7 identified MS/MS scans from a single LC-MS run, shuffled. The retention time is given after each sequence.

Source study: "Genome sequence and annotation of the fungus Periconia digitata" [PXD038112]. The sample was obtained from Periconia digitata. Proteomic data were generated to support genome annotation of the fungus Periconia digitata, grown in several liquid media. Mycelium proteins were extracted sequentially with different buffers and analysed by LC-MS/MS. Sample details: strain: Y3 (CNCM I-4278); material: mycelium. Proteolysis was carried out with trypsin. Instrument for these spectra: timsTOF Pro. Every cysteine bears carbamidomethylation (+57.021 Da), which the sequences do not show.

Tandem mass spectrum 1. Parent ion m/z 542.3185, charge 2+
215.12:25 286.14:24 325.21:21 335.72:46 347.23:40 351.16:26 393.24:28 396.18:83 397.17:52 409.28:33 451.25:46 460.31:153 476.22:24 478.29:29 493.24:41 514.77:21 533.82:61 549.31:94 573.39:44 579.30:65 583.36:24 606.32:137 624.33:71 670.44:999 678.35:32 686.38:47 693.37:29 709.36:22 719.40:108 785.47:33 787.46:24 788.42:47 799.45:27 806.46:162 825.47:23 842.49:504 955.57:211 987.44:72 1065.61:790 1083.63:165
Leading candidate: QLGDPIISIK, 99%
Peak annotations: {"286.14": "int(LGD)", "347.23": "y3", "393.24": "y7^2", "396.18": "b4-H2O", "397.17": "b4-NH3", "460.31": "y4", "478.29": "y9^2", "493.24": "b5-H2O", "573.39": "y5", "606.32": "b6-H2O", "624.33": "b6", "670.44": "y6", "719.40": "b7-H2O", "785.47": "y7", "825.47": "y8-NH3", "842.49": "y8", "955.57": "y9", "1083.63": "parent"}
Retention time: 30.2 min

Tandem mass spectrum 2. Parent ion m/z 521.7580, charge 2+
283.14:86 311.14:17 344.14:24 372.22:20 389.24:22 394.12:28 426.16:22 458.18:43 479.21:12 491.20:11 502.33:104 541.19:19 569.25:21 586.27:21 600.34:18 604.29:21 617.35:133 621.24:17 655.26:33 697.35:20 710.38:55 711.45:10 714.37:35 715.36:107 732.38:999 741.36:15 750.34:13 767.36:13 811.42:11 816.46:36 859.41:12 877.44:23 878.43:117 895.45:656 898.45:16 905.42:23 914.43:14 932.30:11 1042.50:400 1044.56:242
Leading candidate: FYDDLNKK, 99%
Peak annotations: {"283.14": "a2", "311.14": "b2", "344.14": "int(DDL)", "372.22": "y3-NH3", "389.24": "y3", "394.12": "int(YDD)", "426.16": "b3", "458.18": "int(DDLN)", "502.33": "y4", "541.19": "b4", "600.34": "y5-NH3", "617.35": "y5", "714.37": "y6-H2O", "715.36": "y6-NH3", "732.38": "y6", "877.44": "y7-H2O", "878.43": "y7-NH3", "895.45": "y7", "1042.50": "parent"}
Retention time: 11.1 min

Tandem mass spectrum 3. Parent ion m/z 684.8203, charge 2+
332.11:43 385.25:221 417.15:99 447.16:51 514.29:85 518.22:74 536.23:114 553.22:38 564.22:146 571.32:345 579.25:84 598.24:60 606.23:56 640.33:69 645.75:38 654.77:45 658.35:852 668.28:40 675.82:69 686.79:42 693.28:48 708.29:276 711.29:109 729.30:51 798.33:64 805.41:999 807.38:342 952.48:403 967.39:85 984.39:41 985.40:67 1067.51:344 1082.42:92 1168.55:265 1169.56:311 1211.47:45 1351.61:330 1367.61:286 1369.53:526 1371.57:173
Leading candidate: AETDFFSGEPLR, 99%
Peak annotations: {"385.25": "y3", "417.15": "b4", "514.29": "y4", "536.23": "a5", "564.22": "b5", "571.32": "y5", "640.33": "y6-H2O", "658.35": "y6", "675.82": "parent-H2O^2", "693.28": "b6-H2O", "711.29": "b6", "798.33": "b7", "805.41": "y7", "952.48": "y8", "984.39": "b9", "1067.51": "y9", "1168.55": "y10", "1169.56": "y10 iso1"}
Retention time: 30.7 min

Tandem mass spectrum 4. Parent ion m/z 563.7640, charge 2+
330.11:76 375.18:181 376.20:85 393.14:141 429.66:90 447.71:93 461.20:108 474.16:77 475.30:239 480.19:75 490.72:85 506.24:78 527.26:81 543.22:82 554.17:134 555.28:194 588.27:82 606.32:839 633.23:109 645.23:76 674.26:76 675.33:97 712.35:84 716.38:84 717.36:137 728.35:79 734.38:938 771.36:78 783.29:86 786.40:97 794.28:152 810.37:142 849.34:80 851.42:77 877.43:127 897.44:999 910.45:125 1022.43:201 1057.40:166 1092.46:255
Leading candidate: DNYQMSAIGK, 98%
Peak annotations: {"393.14": "b3", "475.30": "y5", "506.24": "y9^2", "606.32": "y6", "716.38": "y7-H2O", "717.36": "y7-NH3", "734.38": "y7", "897.44": "y8"}
Retention time: 17.3 min

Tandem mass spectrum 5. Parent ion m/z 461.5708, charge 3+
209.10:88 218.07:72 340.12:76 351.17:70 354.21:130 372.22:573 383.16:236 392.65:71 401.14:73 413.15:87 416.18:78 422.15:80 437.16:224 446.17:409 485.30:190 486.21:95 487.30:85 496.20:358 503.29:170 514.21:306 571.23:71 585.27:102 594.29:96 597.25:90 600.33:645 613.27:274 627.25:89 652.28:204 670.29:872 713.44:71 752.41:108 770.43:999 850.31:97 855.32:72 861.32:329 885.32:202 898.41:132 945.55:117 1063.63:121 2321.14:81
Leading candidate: AHSSMVGIDLPQK, 99%
Peak annotations: {"209.10": "b2", "354.21": "y3-H2O", "372.22": "y3", "383.16": "b4", "485.30": "y4", "486.21": "a5", "496.20": "b5-H2O", "514.21": "b5", "585.27": "a6", "600.33": "y5", "613.27": "b6", "652.28": "b7-H2O", "670.29": "b7", "752.41": "y7-H2O", "770.43": "y7", "898.41": "b9"}
Retention time: 20.0 min

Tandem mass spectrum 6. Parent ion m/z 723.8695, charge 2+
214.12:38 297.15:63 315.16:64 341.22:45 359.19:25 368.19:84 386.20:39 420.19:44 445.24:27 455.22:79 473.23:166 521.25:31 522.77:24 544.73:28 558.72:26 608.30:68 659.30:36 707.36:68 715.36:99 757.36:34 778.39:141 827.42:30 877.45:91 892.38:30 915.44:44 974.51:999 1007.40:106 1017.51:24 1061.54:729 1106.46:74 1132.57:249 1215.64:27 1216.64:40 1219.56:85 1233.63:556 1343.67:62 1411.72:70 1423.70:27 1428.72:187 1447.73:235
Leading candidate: NVTASPVASVTSDAK, 99%
Peak annotations: {"214.12": "b2", "297.15": "b3-H2O", "315.16": "b3", "368.19": "b4-H2O", "386.20": "b4", "455.22": "b5-H2O", "473.23": "b5", "521.25": "y5", "522.77": "y11-NH3^2", "608.30": "y13-H2O^2", "707.36": "y7", "715.36": "parent-NH3^2", "778.39": "y8", "827.42": "b9", "877.45": "y9", "974.51": "y10", "1061.54": "y11", "1132.57": "y12", "1233.63": "y13"}
Retention time: 17.9 min

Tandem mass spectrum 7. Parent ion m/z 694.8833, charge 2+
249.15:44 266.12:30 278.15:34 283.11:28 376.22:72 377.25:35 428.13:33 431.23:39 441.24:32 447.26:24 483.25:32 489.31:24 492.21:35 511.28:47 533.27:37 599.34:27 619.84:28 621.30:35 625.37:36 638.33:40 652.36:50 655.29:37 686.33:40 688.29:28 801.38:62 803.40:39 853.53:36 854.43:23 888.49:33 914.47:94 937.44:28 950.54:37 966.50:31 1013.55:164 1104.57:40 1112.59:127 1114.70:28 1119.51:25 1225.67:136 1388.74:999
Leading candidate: YLVVLYHQPEK, 99%
Peak annotations: {"376.22": "b3", "483.25": "y4-H2O", "621.30": "y5-NH3", "638.33": "y5", "801.38": "y6", "888.49": "b7", "914.47": "y7", "1013.55": "y8", "1112.59": "y9", "1225.67": "y10", "1388.74": "parent"}
Retention time: 22.2 min